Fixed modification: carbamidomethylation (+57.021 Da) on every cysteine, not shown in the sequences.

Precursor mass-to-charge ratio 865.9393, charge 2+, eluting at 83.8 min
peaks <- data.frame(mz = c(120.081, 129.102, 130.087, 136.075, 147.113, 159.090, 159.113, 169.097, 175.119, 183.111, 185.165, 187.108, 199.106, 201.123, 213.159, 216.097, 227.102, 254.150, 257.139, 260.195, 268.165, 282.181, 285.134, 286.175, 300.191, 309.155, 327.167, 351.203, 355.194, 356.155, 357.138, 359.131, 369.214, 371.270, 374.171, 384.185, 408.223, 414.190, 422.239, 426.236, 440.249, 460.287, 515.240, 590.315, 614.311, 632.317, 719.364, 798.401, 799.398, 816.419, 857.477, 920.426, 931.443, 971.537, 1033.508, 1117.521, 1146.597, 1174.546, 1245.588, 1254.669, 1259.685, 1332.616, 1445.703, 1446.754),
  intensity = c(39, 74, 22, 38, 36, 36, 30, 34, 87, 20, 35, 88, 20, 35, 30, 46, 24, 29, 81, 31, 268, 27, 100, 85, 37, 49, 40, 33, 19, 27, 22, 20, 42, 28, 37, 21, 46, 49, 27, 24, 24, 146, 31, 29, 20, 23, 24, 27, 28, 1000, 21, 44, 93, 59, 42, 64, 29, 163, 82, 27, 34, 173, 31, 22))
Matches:
1) VSVISAGWDPGSDSVVR [99%]
Elemental formula: C75H119N21O26
Calculated mass: 1729.8635 Da
Precursor error: +0.3 ppm
Share of listed intensity explained: 67%
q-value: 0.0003
Neutral mass: 1729.864 Da
Order not fixed by the main ion series: V1-S2, G11-D13, S14-V16
Annotated peaks:
* 159.090 = immonium W
* 159.113 = a2
* 169.097 = b2-H2O
* 175.119 = y1
* 183.111 = internal IS-H2O
* 185.165 = internal VI-CO
* 187.108 = b2
* 201.123 = internal IS
* 213.159 = internal VI
* 216.097 = internal SAG
* 268.165 = b3-H2O
* 282.181 = internal SVI-H2O
* 286.175 = b3
* 300.191 = internal SVI
* 357.138 = internal DPGS
* 460.287 = y4
* 719.364 = y7
* 798.401 = y8-H2O
* 799.398 = y8-NH3
* 816.419 = y8
* 931.443 = y9
* 1117.521 = y10
* 1174.546 = y11
* 1245.588 = y12
* 1332.616 = y13
* 1445.703 = y14

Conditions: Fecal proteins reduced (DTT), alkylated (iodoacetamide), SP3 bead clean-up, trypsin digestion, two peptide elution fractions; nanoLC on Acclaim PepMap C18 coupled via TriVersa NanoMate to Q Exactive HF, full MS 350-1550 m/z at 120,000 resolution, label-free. The sample: organism: human gut metagenome; material: feces. Digestion protease: trypsin. What were the spectra measured on? Q Exactive HF.